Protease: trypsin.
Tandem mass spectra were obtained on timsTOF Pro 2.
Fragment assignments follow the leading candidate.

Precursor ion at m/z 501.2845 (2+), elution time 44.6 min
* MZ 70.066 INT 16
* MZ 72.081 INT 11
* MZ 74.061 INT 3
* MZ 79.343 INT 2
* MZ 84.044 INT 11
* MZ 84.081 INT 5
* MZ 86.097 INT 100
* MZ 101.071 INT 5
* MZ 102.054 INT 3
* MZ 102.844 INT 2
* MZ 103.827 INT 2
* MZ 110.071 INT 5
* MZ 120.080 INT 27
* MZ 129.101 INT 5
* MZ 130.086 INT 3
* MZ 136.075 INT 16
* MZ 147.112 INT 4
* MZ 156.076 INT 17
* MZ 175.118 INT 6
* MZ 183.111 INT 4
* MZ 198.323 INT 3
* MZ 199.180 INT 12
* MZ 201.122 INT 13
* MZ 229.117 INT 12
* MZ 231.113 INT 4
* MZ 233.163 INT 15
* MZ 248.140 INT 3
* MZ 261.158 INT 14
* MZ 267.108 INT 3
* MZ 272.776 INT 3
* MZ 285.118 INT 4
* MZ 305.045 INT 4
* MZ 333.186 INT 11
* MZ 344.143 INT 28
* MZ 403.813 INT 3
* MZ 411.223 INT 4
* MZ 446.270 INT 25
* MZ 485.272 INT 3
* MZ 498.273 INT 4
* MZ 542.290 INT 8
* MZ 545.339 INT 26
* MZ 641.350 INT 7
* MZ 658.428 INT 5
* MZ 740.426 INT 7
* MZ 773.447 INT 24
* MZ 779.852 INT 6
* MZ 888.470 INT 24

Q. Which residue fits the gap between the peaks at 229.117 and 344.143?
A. The two peaks differ by 115.026; this matches aspartate (D), residue mass 115.027.

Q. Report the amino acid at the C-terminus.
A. Arginine (R)

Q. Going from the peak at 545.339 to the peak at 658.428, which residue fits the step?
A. Difference 113.089, in line with leucine or isoleucine (L/I) (residue mass 113.084).

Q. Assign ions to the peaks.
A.
175.12  y1
333.19  y3
446.27  y4
545.34  y5
658.43  y6
773.45  y7
888.47  y8
229.12  b2
344.14  b3
201.12  a2
72.08  imm. V
86.10  imm. L/I

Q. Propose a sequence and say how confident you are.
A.
#1 IDDLVISAR, 99%

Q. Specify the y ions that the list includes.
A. y1, y3, y4, y5, y6, y7 and y8.

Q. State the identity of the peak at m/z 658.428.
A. Assignment for m/z 658.428: y6, i.e. the last 6 residues (LVISAR), charge 1+.